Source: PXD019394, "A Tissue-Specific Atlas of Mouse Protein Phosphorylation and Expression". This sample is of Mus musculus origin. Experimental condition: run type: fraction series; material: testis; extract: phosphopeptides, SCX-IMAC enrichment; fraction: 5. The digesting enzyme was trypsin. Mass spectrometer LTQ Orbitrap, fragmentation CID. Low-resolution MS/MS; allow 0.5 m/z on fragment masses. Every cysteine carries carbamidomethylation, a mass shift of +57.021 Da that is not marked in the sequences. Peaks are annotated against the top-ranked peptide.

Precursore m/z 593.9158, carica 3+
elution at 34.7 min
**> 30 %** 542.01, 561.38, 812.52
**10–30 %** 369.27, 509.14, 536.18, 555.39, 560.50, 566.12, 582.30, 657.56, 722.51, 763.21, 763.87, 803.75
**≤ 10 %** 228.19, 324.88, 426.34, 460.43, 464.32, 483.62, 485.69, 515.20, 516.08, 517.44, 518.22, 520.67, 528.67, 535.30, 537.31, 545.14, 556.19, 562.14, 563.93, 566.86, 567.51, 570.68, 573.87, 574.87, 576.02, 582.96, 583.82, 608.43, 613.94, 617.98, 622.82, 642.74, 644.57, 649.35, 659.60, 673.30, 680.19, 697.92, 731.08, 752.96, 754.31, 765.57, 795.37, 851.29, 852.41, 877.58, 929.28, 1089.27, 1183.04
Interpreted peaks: 369.27 (y3), 536.18 (y4), 649.35 (y5), 851.29 (y7), 426.34 (y7 2+), 483.62 (y8 2+), 731.08 (y12 2+), 812.52 (y13 2+), 542.01 (y13 3+), 929.28 (b8), 509.14 (b9 2+), 566.12 (b10 2+), 622.82 (b11 2+), 617.98 (y11-H3PO4 2+), 763.21 (y13-H3PO4 2+), 517.44 (b10-H3PO4 2+), 573.87 (b11-H3PO4 2+), 657.56 (b12-H3PO4 2+), 754.31 (b14-H3PO4 2+), 561.38 (precursor-H3PO4 3+), 537.31 (y4 M+1)
Potential peptides:
1) GVYQKAS(ph)DSDLS(ph)PPR	0.95
Formula: C69H112N20O31P2; Mass error: -1.2 ppm; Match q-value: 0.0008; Organism: Mus musculus; Neutral mass: 1778.726 Da